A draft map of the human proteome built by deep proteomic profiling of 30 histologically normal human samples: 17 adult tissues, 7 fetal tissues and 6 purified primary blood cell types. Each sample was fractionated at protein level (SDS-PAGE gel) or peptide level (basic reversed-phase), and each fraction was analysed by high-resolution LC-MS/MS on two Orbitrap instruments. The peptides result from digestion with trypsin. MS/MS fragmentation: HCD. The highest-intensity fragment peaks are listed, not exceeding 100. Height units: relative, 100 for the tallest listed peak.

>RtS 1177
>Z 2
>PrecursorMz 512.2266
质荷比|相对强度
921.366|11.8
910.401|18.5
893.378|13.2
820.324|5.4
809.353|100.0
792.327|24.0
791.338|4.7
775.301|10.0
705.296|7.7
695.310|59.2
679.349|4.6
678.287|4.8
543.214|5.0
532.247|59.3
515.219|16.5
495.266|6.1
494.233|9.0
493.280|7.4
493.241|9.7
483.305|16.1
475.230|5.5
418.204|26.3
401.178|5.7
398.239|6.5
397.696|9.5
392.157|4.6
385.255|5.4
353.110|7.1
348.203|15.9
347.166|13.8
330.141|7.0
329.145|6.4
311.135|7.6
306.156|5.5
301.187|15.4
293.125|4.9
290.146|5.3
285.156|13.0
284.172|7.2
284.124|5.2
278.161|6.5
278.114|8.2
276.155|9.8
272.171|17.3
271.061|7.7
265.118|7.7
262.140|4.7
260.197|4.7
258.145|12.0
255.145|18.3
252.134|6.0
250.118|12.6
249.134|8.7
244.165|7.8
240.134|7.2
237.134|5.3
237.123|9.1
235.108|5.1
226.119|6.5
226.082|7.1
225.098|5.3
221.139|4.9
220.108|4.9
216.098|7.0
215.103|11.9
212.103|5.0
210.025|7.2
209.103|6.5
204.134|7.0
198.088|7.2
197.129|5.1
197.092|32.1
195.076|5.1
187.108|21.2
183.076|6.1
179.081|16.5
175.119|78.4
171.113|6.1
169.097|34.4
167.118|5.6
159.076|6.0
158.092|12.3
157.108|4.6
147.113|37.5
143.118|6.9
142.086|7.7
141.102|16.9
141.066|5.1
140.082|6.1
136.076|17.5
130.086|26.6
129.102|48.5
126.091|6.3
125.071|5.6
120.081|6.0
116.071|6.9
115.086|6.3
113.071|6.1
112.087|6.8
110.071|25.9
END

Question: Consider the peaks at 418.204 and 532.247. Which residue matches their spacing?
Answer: The residue mass of asparagine (N) is 114.043, which matches the gap of 114.043.

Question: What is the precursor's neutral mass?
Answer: By the relation M = (m/z − 1.00728) × 2, M is 1022.439 Da.

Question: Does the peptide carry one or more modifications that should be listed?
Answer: Yes, the peptide bears acetylation on the N-terminus.

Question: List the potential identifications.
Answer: [Acetyl]-ATNYNAGDR, almost certain, 99%

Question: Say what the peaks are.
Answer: [(175.119, "y1"), (290.146, "y2"), (347.166, "y3"), (418.204, "y4"), (532.247, "y5"), (695.310, "y6"), (809.353, "y7"), (910.401, "y8"), (215.103, "b2"), (329.145, "b3"), (157.108, "y1-H2O"), (158.092, "y1-NH3"), (330.141, "y3-NH3"), (401.178, "y4-NH3"), (515.219, "y5-NH3"), (678.287, "y6-NH3"), (791.338, "y7-H2O"), (792.327, "y7-NH3"), (893.378, "y8-NH3"), (197.092, "b2-H2O"), (311.135, "b3-H2O"), (187.108, "a2"), (198.088, "internal TN-H2O"), (216.098, "internal TN"), (250.118, "internal NY-CO"), (278.114, "internal NY"), (392.157, "internal NYN"), (112.087, "imm. R-NH3"), (136.076, "imm. Y")]

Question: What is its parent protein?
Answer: Lysozyme C (LYZ, P61626), residues 60 to 68.

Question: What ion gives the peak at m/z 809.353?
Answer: m/z 809.353, ion y7, the last 7 residues (NYNAGDR), charge 1+.

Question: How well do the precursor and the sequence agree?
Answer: Using the theoretical m/z of 512.2281, one obtains an error of -3.0 ppm.